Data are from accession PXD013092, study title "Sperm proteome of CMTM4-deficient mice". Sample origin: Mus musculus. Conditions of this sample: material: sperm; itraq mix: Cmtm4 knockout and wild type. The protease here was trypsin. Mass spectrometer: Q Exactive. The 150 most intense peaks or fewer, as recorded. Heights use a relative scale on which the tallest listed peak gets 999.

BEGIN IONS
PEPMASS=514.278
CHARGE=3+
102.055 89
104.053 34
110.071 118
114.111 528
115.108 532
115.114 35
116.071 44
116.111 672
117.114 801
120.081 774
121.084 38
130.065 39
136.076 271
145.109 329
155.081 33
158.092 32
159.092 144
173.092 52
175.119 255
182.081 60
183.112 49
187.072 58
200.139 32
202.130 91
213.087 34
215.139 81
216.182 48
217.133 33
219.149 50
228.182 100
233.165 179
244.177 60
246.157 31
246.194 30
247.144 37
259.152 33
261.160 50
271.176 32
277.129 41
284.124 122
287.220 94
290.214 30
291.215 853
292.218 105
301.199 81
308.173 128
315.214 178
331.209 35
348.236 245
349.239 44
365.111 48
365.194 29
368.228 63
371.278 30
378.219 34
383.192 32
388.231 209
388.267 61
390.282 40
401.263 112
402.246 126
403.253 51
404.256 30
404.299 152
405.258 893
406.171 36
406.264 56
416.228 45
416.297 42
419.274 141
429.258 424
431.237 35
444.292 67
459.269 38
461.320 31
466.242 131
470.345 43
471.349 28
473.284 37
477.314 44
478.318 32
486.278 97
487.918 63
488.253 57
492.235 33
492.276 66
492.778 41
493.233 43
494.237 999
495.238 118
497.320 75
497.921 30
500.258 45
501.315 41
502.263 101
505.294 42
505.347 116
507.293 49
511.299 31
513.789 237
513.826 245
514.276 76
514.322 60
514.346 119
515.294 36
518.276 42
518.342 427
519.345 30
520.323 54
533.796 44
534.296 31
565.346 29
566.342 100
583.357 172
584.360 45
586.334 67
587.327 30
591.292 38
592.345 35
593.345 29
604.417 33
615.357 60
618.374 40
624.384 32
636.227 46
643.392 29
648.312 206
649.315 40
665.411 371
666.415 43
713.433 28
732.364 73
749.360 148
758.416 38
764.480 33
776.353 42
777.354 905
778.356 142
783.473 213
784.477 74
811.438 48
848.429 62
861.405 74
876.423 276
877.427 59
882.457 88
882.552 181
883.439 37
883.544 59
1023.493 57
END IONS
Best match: [iTRAQ4plex]-YGEPGEVFINK[iTRAQ4plex] (prob. 0.99)
Formula: C66[13C]6H109N15[15N]2O20 | Intensity explained: 60% | Source protein: Splicing factor, proline- and glutamine-rich (Sfpq, Q8VIJ6) | Residues: 312-322 | Species: Mus musculus | Observed mass: 1539.812 Da | Order not shown by the fragments: none
Fragment ions: Imm-E (102.055) | reporter (114.111) | reporter (115.108) | reporter (115.114) | reporter (116.111) | reporter (117.114) | Imm-F (120.081) | Imm-F M+1 (121.084) | Imm-Y (136.076) | cleaved tag (145.109) | int. PG (155.081) | int. GE (187.072) | int. VF-CO (219.149) | int. FI-CO (233.165) | int. VF (247.144) | int. FI (261.160) | int. GEP (284.124) | y1 (291.215) | y1 M+1 (292.218) | b1 (308.173) | b2 (365.194) | int. PGEV (383.192) | y2-NH3 (388.231) | y2 (405.258) | y2 M+1 (406.264) | a3 (466.242) | b3 (494.237) | b3 M+1 (495.238) | y3-NH3 (501.315) | y3 (518.342) | y3 M+1 (519.345) | b4 (591.292) | b5 (648.312) | b5 M+1 (649.315) | y4 (665.411) | y4 M+1 (666.415) | a6 (749.360) | y5 (764.480) | b6 (777.354) | b6 M+1 (778.356) | a7 (848.429) | b7 (876.423) | b7 M+1 (877.427) | b8 (1023.493)